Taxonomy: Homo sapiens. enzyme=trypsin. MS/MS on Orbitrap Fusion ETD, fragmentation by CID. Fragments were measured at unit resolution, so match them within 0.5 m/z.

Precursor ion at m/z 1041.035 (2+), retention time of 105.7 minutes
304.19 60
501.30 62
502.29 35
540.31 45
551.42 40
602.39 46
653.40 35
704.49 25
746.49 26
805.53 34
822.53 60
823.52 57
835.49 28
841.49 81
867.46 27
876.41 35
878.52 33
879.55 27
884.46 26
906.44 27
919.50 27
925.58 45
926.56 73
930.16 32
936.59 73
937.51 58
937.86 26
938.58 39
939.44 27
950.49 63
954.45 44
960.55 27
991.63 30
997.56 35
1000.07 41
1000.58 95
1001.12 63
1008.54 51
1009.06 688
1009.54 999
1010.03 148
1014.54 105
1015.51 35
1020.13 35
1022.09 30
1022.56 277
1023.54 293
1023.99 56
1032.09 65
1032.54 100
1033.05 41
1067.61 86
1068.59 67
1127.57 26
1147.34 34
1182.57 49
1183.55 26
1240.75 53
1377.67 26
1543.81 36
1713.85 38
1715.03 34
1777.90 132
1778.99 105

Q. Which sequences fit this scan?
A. [+304.2054]-AYNM[+15.9949]VDIIHSVVDER
How sure: confident

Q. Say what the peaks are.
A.
1777.90,b13
1014.54,b6
1778.99,b13 M+1
1067.61,y9
841.49,y7
936.59,y8-H2O
1068.59,y9 M+1
1032.09,parent-H2O++
501.30,y4-NH3
304.19,y2
1240.75,b8
1182.57,y10
954.45,y8
997.56,b6-NH3
1015.51,b6 M+1
653.40,b3
1377.67,b9
1127.57,b7
1183.55,y10 M+1
704.49,y6

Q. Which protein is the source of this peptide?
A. Propionyl-CoA carboxylase beta chain, mitochondrial (PCCB, P05166), residues 313 to 327.